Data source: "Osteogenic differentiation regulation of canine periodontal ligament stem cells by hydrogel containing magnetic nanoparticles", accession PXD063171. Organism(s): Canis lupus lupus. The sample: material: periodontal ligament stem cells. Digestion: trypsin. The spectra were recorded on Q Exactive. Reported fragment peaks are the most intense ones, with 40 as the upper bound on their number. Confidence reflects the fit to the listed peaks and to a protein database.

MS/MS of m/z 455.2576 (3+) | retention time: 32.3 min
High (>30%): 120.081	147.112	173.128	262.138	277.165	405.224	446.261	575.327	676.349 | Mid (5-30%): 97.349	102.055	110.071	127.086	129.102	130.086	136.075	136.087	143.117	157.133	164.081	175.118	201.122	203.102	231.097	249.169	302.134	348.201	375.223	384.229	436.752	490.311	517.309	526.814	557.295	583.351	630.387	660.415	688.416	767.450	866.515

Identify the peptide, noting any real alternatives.
1) [+26.0157]-HLAGLGLTEAIDK 0.90

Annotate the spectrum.
m/z 102.055: Imm-E
m/z 110.071: Imm-H
m/z 129.102: y(1)-H2O
m/z 130.086: y(1)-NH3
m/z 136.087: a(1)
m/z 147.112: y(1)
m/z 164.081: b(1)
m/z 203.102: int TE-CO
m/z 231.097: int TE
m/z 249.169: a(2)
m/z 262.138: y(2)
m/z 277.165: b(2)
m/z 302.134: int TEA
m/z 348.201: b(3)
m/z 375.223: y(3)
m/z 405.224: b(4)
m/z 446.261: y(4)
m/z 557.295: y(5)-H2O
m/z 575.327: b(6)
m/z 660.415: a(7)
m/z 676.349: y(6)
m/z 688.416: b(7)

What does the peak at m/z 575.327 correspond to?
The peak at m/z 575.327 comes from b(6), that is, the first 6 residues (HLAGLG), charge 1+.

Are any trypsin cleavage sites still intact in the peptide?
The peptide contains none.